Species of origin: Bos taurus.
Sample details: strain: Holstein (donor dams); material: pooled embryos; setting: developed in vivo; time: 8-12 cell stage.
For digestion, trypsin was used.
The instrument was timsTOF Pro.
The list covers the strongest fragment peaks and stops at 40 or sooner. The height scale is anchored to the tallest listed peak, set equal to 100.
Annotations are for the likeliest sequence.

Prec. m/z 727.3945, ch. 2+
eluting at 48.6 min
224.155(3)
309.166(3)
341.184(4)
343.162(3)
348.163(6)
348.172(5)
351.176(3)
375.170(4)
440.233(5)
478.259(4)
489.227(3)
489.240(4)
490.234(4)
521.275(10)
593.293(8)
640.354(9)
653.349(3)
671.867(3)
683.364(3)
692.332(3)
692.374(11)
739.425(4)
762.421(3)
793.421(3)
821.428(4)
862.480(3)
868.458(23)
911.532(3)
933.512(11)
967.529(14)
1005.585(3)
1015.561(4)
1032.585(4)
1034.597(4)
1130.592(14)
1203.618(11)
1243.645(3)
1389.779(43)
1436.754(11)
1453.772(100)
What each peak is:
521.275,y4+
762.421,y6+ +QL
1203.618,y10+
593.293,b5+
692.374,b6+ +V
933.512,b8+ +QL
1032.585,b9+ +V
911.532,y8-CH4SO+
348.163,b3-H2O+
1015.561,b9-NH3+
Call: HIDLNVQLVQM(ox)K
Est. probability: 0.90
Competing matches: none
Molecular formula: C63H108N18O19S
Calculated monoisotopic mass: 1452.7759 Da
Precursor mass error: -1.0 ppm
Cleavages seen: 5 of 11
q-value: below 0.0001
From protein: NACHT, LRR and PYD domains-containing protein 5 (NLRP5, Q647I9)
Position in protein: 524-535
Species: Bos taurus
Neutral mass: 1452.774 Da
Another precursor seems to contribute: DPIYVEVSIHQR, 2+, precursor 728.38. Ions: y3+ 440.233, y5+ 640.354, y6+ 739.425, y7+ 868.458, y8+ 967.529, y9+ 1130.592